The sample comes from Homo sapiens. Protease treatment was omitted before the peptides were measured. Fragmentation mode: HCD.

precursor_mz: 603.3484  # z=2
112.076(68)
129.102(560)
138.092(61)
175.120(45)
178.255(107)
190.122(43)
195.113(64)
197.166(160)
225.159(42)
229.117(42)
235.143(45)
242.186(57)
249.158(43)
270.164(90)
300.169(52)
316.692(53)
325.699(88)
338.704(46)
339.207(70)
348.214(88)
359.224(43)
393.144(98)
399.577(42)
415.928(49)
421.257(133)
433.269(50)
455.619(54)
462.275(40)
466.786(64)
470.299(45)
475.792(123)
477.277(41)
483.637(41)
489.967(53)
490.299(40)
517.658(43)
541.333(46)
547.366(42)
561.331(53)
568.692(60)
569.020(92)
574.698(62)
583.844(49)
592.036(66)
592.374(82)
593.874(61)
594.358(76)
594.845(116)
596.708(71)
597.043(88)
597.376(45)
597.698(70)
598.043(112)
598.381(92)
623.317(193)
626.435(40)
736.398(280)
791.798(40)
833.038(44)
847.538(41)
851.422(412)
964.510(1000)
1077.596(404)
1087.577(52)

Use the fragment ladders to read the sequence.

The neutral mass of the precursor (m/z 603.3484, 2+) is 1204.682 Da.

y ladder from the C-terminus, baseline water + proton = 19.018:
y1 175.120: +156.102 = R
y3 421.257: +246.137 = tentatively F + V, order unknown
y5 623.317: +202.060 = tentatively A + M, or C + V, or D + S, order unknown
y6 736.398: +113.081 = L/I
y7 851.422: +115.024 = D
y8 964.510: +113.088 = L/I
y9 1077.596: +113.086 = L/I
Mass difference, last y ion to MH+: 128.09 = K

b-ion ladder, read starting at the N-terminus, from a single proton (1.007):
b2 242.186: +241.179 = tentatively K + L/I, order unknown
b4 470.299: +228.113 = tentatively D + L/I, or E + V, or M + P, order unknown

Sequence with mass gaps: KLLDL[202.060][246.137]R. Each L may be isoleucine.

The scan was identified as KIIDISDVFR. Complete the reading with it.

The gap of 202.060 is SD, calculated 202.059.
The gap of 246.137 is VF, calculated 246.137.
Calculated mass 1204.682 Da; observed 1204.682 Da.

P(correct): 99%
What each peak is:
964.510	y8
851.422	y7
1077.596	y9
736.398	y6
623.317	y5
421.257	y3
242.186	b2
470.299	b4
175.120	y1
225.159	b2-NH3
229.117	internal ID